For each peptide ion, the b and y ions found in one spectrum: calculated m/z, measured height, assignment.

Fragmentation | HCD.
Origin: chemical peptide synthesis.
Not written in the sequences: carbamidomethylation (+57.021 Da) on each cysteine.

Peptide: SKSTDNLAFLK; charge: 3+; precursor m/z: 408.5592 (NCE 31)
147.113	699	y1
204.136	20	y3^2+
216.134	240	b2
239.655	20	y4^2+
260.124	20	b5^2+
260.197	609	y2
303.166	60	b3
317.146	50	b6^2+
404.214	50	b4
407.265	689	y3
478.302	999	y4
519.241	260	b5
591.386	100	y5
633.284	430	b6
705.429	30	y6
746.368	50	b7

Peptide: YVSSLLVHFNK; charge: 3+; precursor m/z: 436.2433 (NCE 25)
147.113	40	y1
261.156	50	y2
263.139	190	b2
273.145	20	y4^2+
322.679	20	y5^2+
379.221	50	y6^2+
408.224	110	y3
435.763	160	y7^2+
479.279	130	y8^2+
522.795	999	y9^2+
545.283	230	y4
572.330	160	y10^2+
644.352	280	y5
757.436	240	y6
870.520	80	y7
957.552	40	y8
1044.584	20	y9

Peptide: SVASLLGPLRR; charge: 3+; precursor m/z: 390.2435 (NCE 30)
175.119	100	y1
187.108	130	b2
258.145	10	b3
271.182	10	y4^2+
299.693	40	y5^2+
356.235	70	y6^2+
412.777	70	y7^2+
456.293	200	y8^2+
491.811	999	y9^2+
541.357	40	y4
598.378	70	y5
711.462	30	y6

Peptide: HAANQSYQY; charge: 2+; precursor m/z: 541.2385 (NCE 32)
182.081	604	y1
209.103	351	b2
261.625	176	b5^2+
280.140	143	b3
305.141	121	b6^2+
310.140	220	y2
386.672	22	b7^2+
394.183	307	b4
473.203	22	y3
522.242	604	b5
609.274	999	b6
772.337	527	b7
900.396	274	b8
944.411	22	y8

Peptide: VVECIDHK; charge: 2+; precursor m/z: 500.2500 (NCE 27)
147.113	30	y1
199.144	410	b2
284.172	180	y2
328.187	30	b3
399.199	60	y3
401.182	150	y6^2+
450.716	270	y7^2+
488.217	20	b4
512.283	50	y4
672.313	210	y5
716.328	20	b6
801.356	999	y6
853.387	20	b7
900.424	160	y7

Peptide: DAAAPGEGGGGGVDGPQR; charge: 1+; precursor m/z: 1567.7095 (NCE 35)
175.119	40	y1
400.230	20	y3
457.252	999	y4
572.279	10	y5
783.327	40	b10
956.454	70	y11
1239.571	10	y14
1452.683	70	y17

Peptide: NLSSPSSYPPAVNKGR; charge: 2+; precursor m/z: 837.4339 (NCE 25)
175.119	10	y1
228.134	240	b2
232.140	40	y2
315.166	50	b3
402.198	50	b4
419.748	10	y8^2+
474.278	40	y4
573.347	10	y5
586.283	20	b6
636.838	490	y12^2+
673.315	20	b7
680.354	250	y13^2+
723.870	310	y14^2+
741.437	60	y7
780.412	60	y15^2+
836.378	200	b8
838.489	999	y8
1001.553	140	y9
1088.585	60	y10
1175.617	40	y11
1272.670	400	y12
1359.702	60	y13
1446.734	90	y14

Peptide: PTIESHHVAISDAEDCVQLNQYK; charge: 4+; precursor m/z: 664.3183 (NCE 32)
147.113	230	y1
199.108	150	b2
310.176	180	y2
312.192	40	b3
401.696	80	b7^2+
438.235	180	y3
441.234	50	b4
451.230	170	b8^2+
486.749	350	b9^2+
543.291	200	b10^2+
552.278	490	y4
586.807	80	b11^2+
644.320	999	b12^2+
665.362	649	y5
679.839	799	b13^2+
744.360	519	b14^2+
793.420	739	y6
801.873	539	b15^2+
802.384	519	b7
881.889	210	b16^2+
892.489	300	y7
901.453	150	b8
931.423	60	b17^2+
972.490	190	b9
1085.574	140	b10
1167.546	60	y9

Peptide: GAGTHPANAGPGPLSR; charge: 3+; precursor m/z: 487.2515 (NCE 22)
129.066	50	b2
186.087	10	b3
236.648	100	y4^2+
262.151	10	y2
265.158	10	y5^2+
313.685	999	y6^2+
342.195	230	y7^2+
353.667	40	b8^2+
375.235	10	y3
377.714	40	y8^2+
389.186	170	b9^2+
417.696	270	b10^2+
424.194	30	b5
466.223	40	b11^2+
472.288	340	y4
494.733	100	b12^2+
518.780	40	y11^2+
529.309	230	y5
587.310	10	y12^2+
592.284	20	b7
626.362	749	y6
666.344	280	y14^2+
683.383	130	y7
706.327	130	b8
754.421	10	y8
777.364	140	b9
834.385	500	b10
988.460	40	b12
1036.553	10	y11

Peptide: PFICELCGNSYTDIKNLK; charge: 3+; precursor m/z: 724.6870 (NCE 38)
147.113	180	y1
245.128	999	b2
260.197	110	y2
308.213	20	y5^2+
358.213	280	b3
374.240	410	y3
416.250	20	y7^2+
502.335	430	y4
518.243	210	b4
615.419	340	y5
647.286	450	b5
730.446	210	y6
760.370	230	b6
831.493	330	y7
920.400	60	b7
994.557	110	y8
1081.589	80	y9
1195.632	20	y10
1252.653	80	y11
1412.684	20	y12

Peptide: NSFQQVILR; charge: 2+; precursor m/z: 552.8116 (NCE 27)
175.119	210	y1
202.082	390	b2
288.203	300	y2
349.151	300	b3
378.740	80	y6^2+
401.287	390	y3
452.274	250	y7^2+
477.209	70	b4
495.790	60	y8^2+
500.355	390	y4
605.268	50	b5
628.414	799	y5
704.336	50	b6
756.473	999	y6
817.420	20	b7
903.541	629	y7
990.573	70	y8

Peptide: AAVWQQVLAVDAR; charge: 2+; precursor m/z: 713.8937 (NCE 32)
143.081	120	b2
175.119	100	y1
242.150	330	b3
246.156	899	y2
361.183	260	y3
428.229	210	b4
460.251	160	y4
500.283	20	y9^2+
531.289	450	y5
556.288	90	b5
593.322	50	y10^2+
644.373	689	y6
684.346	70	b6
743.441	589	y7
783.415	50	b7
871.500	999	y8
896.499	20	b8
967.536	20	b9
999.558	709	y9
1185.637	370	y10
1284.706	20	y11

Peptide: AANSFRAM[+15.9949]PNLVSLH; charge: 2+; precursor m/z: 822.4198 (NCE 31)
156.077	999	y1
257.124	20	b3
269.161	190	y2
344.156	10	b4
356.193	320	y3
455.261	70	y4
538.751	120	b10^2+
568.345	20	y5
595.293	180	b11^2+
644.827	30	b12^2+
647.326	60	b6
688.343	40	b13^2+
718.363	20	b7
779.441	70	y7
865.398	150	b8
997.514	10	y9
1076.494	50	b10
1189.578	70	b11
1288.647	130	b12
1375.679	80	b13
1488.763	120	b14

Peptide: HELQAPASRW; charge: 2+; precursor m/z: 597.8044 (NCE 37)
205.097	60	y1
267.109	959	b2
308.664	20	y5^2+
361.198	20	y2
380.193	110	b3
448.230	30	y3
495.759	30	b9^2+
508.251	80	b4
579.289	100	b5
616.320	430	y5
687.357	380	y6
815.416	410	y7
928.500	999	y8
1057.542	599	y9